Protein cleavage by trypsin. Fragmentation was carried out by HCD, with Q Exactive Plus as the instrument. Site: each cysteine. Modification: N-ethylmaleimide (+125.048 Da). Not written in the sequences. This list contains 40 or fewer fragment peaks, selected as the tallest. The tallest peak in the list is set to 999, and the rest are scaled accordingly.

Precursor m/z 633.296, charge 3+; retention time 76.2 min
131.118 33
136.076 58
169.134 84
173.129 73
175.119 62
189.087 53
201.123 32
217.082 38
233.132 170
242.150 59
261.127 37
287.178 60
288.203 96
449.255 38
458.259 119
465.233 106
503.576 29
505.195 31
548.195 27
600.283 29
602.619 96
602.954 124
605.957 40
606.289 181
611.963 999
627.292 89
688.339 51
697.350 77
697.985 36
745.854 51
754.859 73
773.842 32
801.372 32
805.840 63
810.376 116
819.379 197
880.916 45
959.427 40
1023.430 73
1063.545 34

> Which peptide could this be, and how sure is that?
M[+15.9949]IEDYEADRADRELR
Assignment confidence: very strong, 99%

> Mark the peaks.
136.076: immonium Y, 175.119: y1, 233.132: a2, 261.127: b2, 287.178: y4^2+, 288.203: y2, 449.255: y7-H2O^2+, 458.259: y7^2+, 503.576: y12^3+, 505.195: b4, 611.963: parent-CH4SO^3+, 627.292: parent-H2O^3+, 688.339: y11-H2O^2+, 697.350: y11^2+, 745.854: y12-H2O^2+, 754.859: y12^2+, 805.840: b13^2+, 810.376: y13-H2O^2+, 819.379: y13^2+